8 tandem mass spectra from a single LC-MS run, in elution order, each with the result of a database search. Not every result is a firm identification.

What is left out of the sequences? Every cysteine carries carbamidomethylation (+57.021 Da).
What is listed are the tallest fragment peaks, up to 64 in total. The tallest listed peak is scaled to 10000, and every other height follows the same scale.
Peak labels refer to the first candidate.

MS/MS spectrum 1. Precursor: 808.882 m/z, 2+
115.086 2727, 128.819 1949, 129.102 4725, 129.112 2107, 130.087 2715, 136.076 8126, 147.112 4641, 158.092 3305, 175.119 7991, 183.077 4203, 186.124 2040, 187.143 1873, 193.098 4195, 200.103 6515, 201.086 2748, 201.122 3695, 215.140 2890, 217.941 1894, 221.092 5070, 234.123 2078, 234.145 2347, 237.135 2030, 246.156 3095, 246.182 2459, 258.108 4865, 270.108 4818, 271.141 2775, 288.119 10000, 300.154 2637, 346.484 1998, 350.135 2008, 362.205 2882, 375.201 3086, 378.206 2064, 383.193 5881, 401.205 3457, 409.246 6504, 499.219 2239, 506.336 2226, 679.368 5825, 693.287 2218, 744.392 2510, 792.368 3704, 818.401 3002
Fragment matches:
175.119  y1
246.156  y2
375.201  y3
818.401  y8
200.103  b2
271.141  b3
158.092  y1-NH3
183.077  b2-NH3
129.112  immonium R
Assignment: AQAEAQEAAATEAEAR, probability 65%

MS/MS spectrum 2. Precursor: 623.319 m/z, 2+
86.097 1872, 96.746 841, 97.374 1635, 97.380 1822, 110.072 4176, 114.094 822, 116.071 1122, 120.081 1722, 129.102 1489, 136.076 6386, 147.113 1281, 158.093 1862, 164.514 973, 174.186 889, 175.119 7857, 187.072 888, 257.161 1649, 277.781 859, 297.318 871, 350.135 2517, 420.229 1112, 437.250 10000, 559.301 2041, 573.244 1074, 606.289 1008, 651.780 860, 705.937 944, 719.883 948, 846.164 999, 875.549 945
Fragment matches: none
Assignment: unassigned

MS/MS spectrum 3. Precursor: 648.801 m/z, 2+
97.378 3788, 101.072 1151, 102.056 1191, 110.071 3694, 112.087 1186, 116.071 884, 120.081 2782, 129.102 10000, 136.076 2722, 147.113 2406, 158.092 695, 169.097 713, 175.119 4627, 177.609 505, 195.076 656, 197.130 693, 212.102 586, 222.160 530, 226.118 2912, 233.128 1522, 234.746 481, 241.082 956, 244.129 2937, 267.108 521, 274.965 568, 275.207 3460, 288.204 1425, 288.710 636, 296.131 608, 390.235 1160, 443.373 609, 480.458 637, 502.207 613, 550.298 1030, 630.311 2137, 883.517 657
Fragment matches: none
Assignment: unknown

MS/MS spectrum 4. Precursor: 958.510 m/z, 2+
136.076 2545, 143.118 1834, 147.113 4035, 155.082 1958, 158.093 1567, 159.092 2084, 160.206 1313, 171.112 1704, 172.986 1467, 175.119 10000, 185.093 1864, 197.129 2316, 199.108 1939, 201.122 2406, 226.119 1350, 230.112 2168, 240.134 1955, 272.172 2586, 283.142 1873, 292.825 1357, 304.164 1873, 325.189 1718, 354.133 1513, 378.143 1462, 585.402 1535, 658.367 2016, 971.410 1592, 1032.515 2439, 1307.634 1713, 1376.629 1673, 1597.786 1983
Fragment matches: none
Assignment: not identified

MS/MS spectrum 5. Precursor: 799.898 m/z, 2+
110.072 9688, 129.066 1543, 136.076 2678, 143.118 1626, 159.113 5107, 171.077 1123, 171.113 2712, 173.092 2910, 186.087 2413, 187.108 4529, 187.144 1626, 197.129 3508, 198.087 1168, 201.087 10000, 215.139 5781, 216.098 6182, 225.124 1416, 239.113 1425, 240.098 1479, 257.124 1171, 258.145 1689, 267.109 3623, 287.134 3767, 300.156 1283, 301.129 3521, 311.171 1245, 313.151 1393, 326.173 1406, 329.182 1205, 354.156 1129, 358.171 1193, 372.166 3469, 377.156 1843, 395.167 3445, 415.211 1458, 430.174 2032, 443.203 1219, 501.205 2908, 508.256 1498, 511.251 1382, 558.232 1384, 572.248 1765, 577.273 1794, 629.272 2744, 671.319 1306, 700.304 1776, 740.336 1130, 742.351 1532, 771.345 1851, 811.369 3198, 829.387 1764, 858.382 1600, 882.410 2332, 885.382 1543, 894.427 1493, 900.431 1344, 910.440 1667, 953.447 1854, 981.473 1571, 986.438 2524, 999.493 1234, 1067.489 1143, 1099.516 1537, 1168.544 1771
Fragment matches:
671.319  y6
829.387  y8
129.066  b2
257.124  b3
999.493  b10
1168.544  y11-H2O
239.113  b3-H2O
240.098  b3-NH3
910.440  b9-H2O
981.473  b10-H2O
Assignment: GAQRLEDGTAAPCPR, probability 40%

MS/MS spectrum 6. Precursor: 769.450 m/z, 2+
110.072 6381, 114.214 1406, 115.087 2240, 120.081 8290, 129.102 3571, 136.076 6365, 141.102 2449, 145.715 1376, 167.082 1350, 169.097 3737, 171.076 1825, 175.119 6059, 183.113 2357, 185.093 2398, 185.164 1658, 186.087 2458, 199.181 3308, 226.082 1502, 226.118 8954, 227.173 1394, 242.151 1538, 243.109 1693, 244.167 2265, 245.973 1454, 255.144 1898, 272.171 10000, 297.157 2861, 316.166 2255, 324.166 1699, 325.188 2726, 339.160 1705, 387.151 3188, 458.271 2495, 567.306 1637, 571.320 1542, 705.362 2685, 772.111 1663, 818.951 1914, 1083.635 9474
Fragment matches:
175.119  y1
272.171  y2
458.271  y9^2
1083.635  y11
186.087  b2
243.109  b3
255.144  y2-NH3
226.082  b3-NH3
324.166  b4-H2O
242.151  int AVA
316.166  int PAF
571.320  int PAFALA
120.081  immonium F
Assignment: QGGVLPAFALAVAAPR, probability 65%

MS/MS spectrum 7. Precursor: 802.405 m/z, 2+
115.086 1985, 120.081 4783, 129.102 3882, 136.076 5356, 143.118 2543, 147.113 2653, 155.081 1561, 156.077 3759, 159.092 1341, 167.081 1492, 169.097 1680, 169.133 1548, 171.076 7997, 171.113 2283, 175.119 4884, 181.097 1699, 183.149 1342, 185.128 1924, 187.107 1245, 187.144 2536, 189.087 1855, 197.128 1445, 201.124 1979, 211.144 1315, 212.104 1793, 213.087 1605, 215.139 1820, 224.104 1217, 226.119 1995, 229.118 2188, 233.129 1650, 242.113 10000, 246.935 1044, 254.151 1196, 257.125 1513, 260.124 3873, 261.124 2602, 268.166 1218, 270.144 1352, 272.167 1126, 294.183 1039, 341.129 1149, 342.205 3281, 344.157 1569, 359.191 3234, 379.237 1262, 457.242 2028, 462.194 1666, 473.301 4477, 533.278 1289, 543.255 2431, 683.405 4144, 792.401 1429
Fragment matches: none
Assignment: unassigned

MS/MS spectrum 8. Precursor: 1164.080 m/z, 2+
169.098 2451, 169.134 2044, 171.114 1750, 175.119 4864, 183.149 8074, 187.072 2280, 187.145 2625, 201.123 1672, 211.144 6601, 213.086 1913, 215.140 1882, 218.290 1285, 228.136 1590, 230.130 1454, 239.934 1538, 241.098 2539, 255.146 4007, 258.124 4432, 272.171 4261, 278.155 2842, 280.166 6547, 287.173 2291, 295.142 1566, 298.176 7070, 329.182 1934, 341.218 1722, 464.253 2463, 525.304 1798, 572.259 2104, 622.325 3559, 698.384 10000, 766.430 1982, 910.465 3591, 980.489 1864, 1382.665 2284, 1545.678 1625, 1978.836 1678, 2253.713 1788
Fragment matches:
278.155  y2
464.253  y4
622.325  y6
980.489  y9
1382.665  y13
258.124  b2
230.130  a2
Assignment: WAPLSAGVYSLDSATWGTSVMK, probability 90%

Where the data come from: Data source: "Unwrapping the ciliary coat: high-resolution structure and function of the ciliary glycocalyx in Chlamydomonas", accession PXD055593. Organism of origin: Chlamydomonas reinhardtii. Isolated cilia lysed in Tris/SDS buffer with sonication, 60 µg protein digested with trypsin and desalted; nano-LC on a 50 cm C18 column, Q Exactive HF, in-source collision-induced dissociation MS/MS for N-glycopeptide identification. Digest: trypsin. Which instrument and fragmentation? Q Exactive HF and HCD.